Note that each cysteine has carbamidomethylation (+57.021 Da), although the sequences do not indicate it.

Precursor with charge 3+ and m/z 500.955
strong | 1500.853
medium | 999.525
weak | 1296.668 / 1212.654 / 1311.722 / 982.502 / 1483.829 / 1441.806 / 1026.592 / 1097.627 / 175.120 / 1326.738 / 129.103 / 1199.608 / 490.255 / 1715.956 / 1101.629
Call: RRPPQPIQQPQR (prob. 0.60) or none of these (prob. 0.40)
Matched peaks: 1500.853 p, 175.120 y1, 1326.738 b11, 1101.629 b9

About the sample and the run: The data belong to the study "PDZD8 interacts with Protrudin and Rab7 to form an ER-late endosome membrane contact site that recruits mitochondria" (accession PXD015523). Taxon: Homo sapiens. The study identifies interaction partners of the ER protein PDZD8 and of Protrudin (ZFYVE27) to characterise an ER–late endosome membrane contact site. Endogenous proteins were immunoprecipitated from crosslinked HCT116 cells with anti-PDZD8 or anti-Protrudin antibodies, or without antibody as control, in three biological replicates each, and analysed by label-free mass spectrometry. Sample details: strain: HCT116; material: cells; treatment: DSP crosslinking; extract: immunoprecipitation, on-bead tryptic digest. Digestion enzyme: trypsin. Instrument = Q Exactive Plus. Multiply charged fragments may be listed at their singly charged m/z, since the data were charge-deconvoluted.